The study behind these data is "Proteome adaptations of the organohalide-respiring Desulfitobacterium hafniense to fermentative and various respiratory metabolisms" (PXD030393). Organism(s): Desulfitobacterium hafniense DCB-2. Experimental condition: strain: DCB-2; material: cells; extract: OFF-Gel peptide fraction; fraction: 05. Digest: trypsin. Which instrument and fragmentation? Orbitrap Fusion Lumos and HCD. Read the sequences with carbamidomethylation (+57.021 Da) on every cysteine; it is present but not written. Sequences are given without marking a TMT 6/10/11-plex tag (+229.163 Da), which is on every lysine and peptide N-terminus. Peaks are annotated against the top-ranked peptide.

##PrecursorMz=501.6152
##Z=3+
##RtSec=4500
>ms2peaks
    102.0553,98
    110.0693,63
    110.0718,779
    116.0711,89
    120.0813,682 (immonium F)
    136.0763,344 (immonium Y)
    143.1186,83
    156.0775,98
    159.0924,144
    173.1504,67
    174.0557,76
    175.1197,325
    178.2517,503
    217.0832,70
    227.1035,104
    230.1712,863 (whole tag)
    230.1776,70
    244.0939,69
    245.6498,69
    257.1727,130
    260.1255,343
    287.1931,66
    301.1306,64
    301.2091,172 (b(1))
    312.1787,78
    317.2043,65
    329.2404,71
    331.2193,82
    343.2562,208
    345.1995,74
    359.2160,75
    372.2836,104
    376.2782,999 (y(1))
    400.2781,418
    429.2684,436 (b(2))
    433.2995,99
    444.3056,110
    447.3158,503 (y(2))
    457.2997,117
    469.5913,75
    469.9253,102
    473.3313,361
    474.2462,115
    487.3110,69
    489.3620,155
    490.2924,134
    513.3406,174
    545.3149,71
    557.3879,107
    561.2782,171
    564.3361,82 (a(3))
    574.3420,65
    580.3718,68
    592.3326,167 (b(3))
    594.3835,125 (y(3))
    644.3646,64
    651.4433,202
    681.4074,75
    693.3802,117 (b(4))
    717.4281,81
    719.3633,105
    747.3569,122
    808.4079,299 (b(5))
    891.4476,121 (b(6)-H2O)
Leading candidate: AQYTDTFAK [very strong, 99%]
Mods: only the fixed ones
Molecular formula: C63[13C]8H109N13[15N]2O20
Share of listed intensity explained: 41%
Bond coverage: 8 of 8
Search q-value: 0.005